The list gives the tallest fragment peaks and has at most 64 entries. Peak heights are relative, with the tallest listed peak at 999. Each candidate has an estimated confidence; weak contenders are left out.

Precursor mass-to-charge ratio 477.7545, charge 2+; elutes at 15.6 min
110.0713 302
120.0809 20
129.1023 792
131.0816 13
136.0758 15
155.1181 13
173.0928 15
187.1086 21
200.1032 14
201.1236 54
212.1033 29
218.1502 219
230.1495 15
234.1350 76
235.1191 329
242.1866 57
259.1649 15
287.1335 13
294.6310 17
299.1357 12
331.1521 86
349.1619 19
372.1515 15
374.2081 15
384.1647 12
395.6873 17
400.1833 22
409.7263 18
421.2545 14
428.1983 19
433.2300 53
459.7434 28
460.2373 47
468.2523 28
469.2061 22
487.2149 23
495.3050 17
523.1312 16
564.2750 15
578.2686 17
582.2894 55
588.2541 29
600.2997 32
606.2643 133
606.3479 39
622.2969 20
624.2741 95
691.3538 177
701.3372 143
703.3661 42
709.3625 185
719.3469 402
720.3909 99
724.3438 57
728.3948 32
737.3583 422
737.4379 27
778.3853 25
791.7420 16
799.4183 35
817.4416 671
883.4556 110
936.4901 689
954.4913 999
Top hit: HPNSTSLKA
Assignment confidence: 99%
Mods: none | Theoretical neutral mass: 953.4930 Da | Error: +1.5 ppm | Cleavages seen: 6 of 8 | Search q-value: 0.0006 | Source protein: E3 ubiquitin/ISG15 ligase TRIM25 (TRIM25, Q14258) | Organism: Homo sapiens | Residues the ladder does not order: S4-S6
Matched peaks: 817.4416: y8 | 737.3583: b7 | 719.3469: b7-H2O | 235.1191: b2 | 110.0713: immonium H | 218.1502: y2 | 709.3625: a7 | 606.2643: b6-H2O | 720.3909: y7 | 624.2741: b6 | 331.1521: b3-H2O | 242.1866: internal-LK | 201.1236: y2-NH3 | 433.2300: b8^2 | 703.3661: y7-NH3 | 606.3479: y6 | 600.2997: internal-PNSTSL | 212.1033: internal-PN | 487.2149: internal-PNSTS | 400.1833: internal-PNST | 349.1619: b3 | 299.1357: internal-PNS

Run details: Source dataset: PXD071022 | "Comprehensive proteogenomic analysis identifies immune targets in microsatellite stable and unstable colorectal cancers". The biological source of the sample is Homo sapiens. HLA class I immunopeptidomics of primary colorectal tumours was combined with matched RNA-seq. The aim was to find tumour-associated and aberrantly expressed tumour-specific antigens, and to test whether microsatellite-stable tumours are antigen poor compared with microsatellite-unstable ones. Each tumour gave one immunoprecipitation, injected twice. Sample conditions: material: primary tumor tissue (colon); clinical group: colorectal adenocarcinoma; extract: HLA class I peptides (W6/32 immunoprecipitation). No protease digestion was performed before the peptides were measured. Data were collected on Orbitrap Ascend.